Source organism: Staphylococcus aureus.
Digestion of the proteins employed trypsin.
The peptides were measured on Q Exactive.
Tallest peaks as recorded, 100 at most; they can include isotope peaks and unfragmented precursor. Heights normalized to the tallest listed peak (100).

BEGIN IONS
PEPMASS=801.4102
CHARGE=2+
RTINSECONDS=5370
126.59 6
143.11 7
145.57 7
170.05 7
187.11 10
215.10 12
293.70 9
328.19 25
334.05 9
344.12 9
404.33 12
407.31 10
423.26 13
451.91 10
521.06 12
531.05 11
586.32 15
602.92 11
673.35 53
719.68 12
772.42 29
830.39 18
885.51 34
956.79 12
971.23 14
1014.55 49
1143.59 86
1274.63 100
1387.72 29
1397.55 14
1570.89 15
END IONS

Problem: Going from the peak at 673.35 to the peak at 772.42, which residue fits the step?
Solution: Gap 99.07: valine (V), residue mass 99.07.

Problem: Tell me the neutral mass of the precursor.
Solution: (m/z − 1.00728) × 2 = 1600.806 Da.

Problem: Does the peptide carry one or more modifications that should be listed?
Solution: None to report.

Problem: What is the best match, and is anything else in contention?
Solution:
1. DVIMEELVSYYLK (99%)

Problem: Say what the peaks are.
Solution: 187.11 a2, 215.10 b2, 328.19 b3, 423.26 y3, 586.32 y4, 673.35 y5, 772.42 y6, 830.39 b7, 885.51 y7, 1014.55 y8, 1143.59 y9, 1274.63 y10, 1387.72 y11